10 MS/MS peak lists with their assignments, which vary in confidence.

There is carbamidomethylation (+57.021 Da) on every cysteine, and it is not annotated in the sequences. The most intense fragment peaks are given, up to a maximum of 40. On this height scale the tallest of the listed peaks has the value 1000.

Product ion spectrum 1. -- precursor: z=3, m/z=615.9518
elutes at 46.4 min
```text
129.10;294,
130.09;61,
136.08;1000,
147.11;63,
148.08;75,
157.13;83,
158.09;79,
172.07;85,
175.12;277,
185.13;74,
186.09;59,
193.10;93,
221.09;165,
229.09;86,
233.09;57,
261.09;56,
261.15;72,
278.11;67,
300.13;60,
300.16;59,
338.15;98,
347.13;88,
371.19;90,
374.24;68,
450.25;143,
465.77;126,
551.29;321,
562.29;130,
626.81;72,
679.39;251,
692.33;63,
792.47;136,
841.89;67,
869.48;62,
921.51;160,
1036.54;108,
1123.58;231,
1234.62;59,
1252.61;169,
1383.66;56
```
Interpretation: YGGNAMESDELKTGFAR [99%]
Calculated monoisotopic mass: 1844.8363 Da | Explained intensity: 73% | Backbone bonds with an ion: 13 of 16 | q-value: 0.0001 | Order taken from the database: N4-A5, G14-A16
Identified fragments:
imm(Y)	136.08
y5	551.29
y1	175.12
y6	679.39
y10	1123.58
y11	1252.61
b2	221.09
y8	921.51
y4	450.25
y7	792.47
y10 2+	562.29
y9	1036.54
a2	193.10
internal GGN	229.09
internal GN	172.07
y1-NH3	158.09
y11 2+	626.81
y16 2+	841.89
b3	278.11
y12 2+	692.33
internal GGNA	300.13
internal NA	186.09
internal ME	261.09
y12	1383.66

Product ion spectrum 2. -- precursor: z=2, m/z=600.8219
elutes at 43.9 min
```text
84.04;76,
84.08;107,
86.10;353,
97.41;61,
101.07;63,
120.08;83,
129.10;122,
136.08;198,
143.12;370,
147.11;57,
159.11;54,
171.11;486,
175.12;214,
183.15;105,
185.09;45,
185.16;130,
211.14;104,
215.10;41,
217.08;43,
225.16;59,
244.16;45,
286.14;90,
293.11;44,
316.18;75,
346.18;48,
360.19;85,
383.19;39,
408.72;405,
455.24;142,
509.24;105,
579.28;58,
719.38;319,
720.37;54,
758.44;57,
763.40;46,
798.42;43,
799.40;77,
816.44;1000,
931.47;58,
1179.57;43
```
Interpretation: VAVDPPLYGNR [99%]
Calculated monoisotopic mass: 1199.6299 Da | Explained intensity: 73% | Backbone bonds with an ion: 7 of 10 | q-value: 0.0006 | Order taken from the database: V1-A2, P6-L7, G9-N10
Identified fragments:
y7	816.44
b2	171.11
y7 2+	408.72
a2	143.12
imm(L/I)	86.10
y6	719.38
y1	175.12
imm(Y)	136.08
y4	509.24
internal PL-CO	183.15
internal PL	211.14
internal AVD	286.14
y6 2+	360.19
y7-NH3	799.40
y8	931.47
y3	346.18
internal VD	215.10
internal AVDP	383.19

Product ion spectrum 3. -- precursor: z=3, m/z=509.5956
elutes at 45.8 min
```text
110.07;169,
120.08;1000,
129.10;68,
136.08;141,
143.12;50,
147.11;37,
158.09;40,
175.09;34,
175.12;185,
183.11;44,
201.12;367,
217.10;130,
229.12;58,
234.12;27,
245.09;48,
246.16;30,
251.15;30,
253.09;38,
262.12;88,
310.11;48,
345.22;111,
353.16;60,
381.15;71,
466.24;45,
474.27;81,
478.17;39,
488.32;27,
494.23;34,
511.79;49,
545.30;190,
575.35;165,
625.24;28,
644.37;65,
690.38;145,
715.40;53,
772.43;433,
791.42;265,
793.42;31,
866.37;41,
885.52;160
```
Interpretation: FNAGDHLGAVAEVAR [99%]
Calculated monoisotopic mass: 1525.7637 Da | Explained intensity: 63% | Backbone bonds with an ion: 11 of 14 | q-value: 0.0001 | Order taken from the database: F1-N2, A3-D5
Identified fragments:
imm(F)	120.08
y8	772.43
y5	545.30
y1	175.12
imm(H)	110.07
y9	885.52
y3	345.22
b2	262.12
y4	474.27
internal AGDH	381.15
y6	644.37
y7	715.40
y10 2+	511.79
internal GDH	310.11
b2-NH3	245.09
b9-NH3	866.37
y1-NH3	158.09
internal DH	253.09
y2	246.16
internal HL	251.15
b6-NH3	625.24
a2	234.12

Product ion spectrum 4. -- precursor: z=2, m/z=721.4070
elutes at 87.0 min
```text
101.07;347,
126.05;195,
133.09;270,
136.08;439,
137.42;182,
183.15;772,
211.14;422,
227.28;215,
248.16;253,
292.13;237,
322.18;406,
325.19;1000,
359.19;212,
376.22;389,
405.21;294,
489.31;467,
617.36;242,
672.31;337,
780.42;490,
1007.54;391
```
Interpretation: (pyro)-QLPLNLYQIQTK [99%]
Calculated monoisotopic mass: 1440.7977 Da | Explained intensity: 84% | Backbone bonds with an ion: 7 of 11 | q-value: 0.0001 | Order taken from the database: Q1-P3, N5-L6, T11-K12
Identified fragments:
internal PLN	325.19
internal LP-CO	183.15
y6	780.42
y4	489.31
imm(Y)	136.08
internal LP	211.14
b3	322.18
y8	1007.54
y3	376.22
imm(Q)	101.07
internal LYQ	405.21
y2	248.16
y5	617.36
internal YQ	292.13
y3-NH3	359.19

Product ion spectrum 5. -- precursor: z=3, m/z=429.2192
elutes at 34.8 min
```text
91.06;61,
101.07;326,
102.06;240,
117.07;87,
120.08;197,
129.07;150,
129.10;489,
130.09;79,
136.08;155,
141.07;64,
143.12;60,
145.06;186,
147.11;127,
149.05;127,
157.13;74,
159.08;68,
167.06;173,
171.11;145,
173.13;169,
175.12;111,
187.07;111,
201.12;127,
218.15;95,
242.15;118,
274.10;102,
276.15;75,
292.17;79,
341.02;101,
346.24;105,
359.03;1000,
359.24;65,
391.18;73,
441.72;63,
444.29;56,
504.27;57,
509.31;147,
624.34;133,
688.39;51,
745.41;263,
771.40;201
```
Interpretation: GAISGEFDYKAK [99%]
Calculated monoisotopic mass: 1284.6350 Da | Explained intensity: 47% | Backbone bonds with an ion: 8 of 11 | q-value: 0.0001 | Order taken from the database: G1-A2, S4-E6
Identified fragments:
y1-H2O	129.10
a2	101.07
imm(E)	102.06
y6	771.40
imm(F)	120.08
imm(Y)	136.08
b2	129.07
y4	509.31
y5	624.34
y1	147.11
y2-NH3	201.12
b3	242.15
y3	346.24
internal SGE	274.10
y2	218.15
y1-NH3	130.09
y7-H2O 2+	441.72

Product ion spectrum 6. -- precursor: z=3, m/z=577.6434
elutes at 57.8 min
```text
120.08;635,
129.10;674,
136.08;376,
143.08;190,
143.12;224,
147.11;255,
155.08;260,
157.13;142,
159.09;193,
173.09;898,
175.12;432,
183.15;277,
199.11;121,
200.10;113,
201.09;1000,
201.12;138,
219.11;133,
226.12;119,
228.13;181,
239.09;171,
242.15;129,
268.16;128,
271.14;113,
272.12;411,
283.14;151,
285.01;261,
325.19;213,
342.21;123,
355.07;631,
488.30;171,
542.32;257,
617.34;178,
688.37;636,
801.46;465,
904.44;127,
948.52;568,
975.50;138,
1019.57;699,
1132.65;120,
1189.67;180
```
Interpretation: AEAAAGAGLAFLAENAKR [99%]
Calculated monoisotopic mass: 1729.9111 Da | Explained intensity: 58% | Backbone bonds with an ion: 11 of 17 | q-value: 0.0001 | Order taken from the database: A1-E2, A4-A7, N15-K17
Identified fragments:
b2	201.09
a2	173.09
y9	1019.57
y6	688.37
imm(F)	120.08
y8	948.52
y7	801.46
y1	175.12
b3	272.12
internal AA	143.08
y11	1189.67
y5	617.34
y4	488.30
internal AF	219.11
internal AGL	242.15
y10	1132.65
internal AAG	200.10
internal AAAG	271.14

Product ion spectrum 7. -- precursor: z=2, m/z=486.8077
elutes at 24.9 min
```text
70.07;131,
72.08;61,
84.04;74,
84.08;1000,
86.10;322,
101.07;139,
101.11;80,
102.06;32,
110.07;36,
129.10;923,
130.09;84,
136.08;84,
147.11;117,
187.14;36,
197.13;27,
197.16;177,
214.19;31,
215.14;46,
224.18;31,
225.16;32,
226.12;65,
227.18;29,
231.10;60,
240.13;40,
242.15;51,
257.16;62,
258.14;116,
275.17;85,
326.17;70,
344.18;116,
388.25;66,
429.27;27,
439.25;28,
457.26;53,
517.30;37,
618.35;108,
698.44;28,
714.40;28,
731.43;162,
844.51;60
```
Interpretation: KILTELQK [50%]; else KLLTELQK [50%]
The sequence fits with Ile and with Leu.
Identified fragments, assuming the first:
imm(K-NH3)	84.08
y1-H2O	129.10
imm(L/I)	86.10
y6	731.43
imm(Q)	101.07
y1	147.11
y2-NH3	258.14
internal LTE	344.18
y5	618.35
y2	275.17
y1-NH3	130.09
a1	101.11
imm(E-H2O)	84.04
internal LTE-H2O	326.17
y3	388.25
y2-H2O	257.16
y7	844.51
internal ILTE	457.26
y4	517.30
b2-NH3	225.16
imm(E)	102.06
a2	214.19
b2-H2O	224.18
y6-NH3	714.40
b6	698.44

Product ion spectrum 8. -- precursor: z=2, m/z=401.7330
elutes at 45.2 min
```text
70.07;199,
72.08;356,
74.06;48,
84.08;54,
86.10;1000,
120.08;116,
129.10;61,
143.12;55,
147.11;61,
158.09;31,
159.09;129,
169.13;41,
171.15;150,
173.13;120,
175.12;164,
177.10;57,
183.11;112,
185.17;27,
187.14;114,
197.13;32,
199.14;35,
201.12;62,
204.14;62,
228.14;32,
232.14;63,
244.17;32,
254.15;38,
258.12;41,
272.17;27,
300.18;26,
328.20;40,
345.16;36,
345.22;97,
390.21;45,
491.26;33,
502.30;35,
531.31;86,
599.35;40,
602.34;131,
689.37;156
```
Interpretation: LSAWIGR [99%]
Calculated monoisotopic mass: 801.4497 Da | Explained intensity: 58% | Backbone bonds with an ion: 6 of 6 | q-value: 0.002 | Order taken from the database: none
Identified fragments:
imm(L/I)	86.10
y1	175.12
y6	689.37
y5	602.34
imm(W)	159.09
a2	173.13
b2-H2O	183.11
y3	345.22
y4	531.31
y2	232.14
b2	201.12
internal AW	258.12
y3-NH3	328.20
b3-H2O	254.15
internal SAW	345.16
a3	244.17
y1-NH3	158.09

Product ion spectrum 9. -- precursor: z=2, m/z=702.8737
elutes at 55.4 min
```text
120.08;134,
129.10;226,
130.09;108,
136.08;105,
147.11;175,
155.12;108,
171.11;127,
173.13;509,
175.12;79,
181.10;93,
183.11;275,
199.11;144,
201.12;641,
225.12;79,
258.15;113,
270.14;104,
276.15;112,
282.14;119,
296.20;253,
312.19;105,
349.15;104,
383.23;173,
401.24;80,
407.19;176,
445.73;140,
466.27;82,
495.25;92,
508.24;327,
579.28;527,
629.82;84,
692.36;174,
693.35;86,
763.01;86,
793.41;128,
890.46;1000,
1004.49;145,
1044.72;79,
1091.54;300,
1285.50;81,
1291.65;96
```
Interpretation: LSLSNPTIATMEK [99%]
Calculated monoisotopic mass: 1403.7330 Da | Explained intensity: 81% | Backbone bonds with an ion: 12 of 12 | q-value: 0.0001 | Order taken from the database: none
Identified fragments:
y8	890.46
b2	201.12
y5	579.28
a2	173.13
y4	508.24
y10	1091.54
b2-H2O	183.11
b3-H2O	296.20
y1-H2O	129.10
y3	407.19
y1	147.11
y6	692.36
b4-H2O	383.23
y9	1004.49
internal PT	199.11
y8 2+	445.73
y7	793.41
internal PT-CO	171.11
y2-H2O	258.15
y2	276.15
y1-NH3	130.09
internal PTI	312.19
y12	1291.65
internal PT-H2O	181.10
b4	401.24

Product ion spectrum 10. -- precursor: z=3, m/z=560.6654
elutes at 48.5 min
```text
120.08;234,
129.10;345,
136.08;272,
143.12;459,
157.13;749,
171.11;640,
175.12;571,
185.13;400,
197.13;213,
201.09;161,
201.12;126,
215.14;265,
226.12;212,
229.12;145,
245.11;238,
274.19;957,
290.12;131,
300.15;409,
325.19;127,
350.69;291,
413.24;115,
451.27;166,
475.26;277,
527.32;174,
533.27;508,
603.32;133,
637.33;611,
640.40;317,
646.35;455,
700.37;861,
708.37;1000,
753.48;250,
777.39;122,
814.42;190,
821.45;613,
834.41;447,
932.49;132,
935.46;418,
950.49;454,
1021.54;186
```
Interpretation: KVAEVILLNPQQATR [99%]
Calculated monoisotopic mass: 1678.9730 Da | Explained intensity: 26% | Backbone bonds with an ion: 8 of 14 | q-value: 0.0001 | Order taken from the database: K1-V5, Q12-T14
Identified fragments:
y6	700.37
y1	175.12
internal VAE	300.15
b6	640.40
y6 2+	350.69
y4	475.26
b7	753.48
y7	814.42
b5	527.32
y5	603.32
internal LNP	325.19
internal AEVI	413.24

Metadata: Digestion enzyme: trypsin. Fragment spectra were generated by HCD and measured on Q Exactive.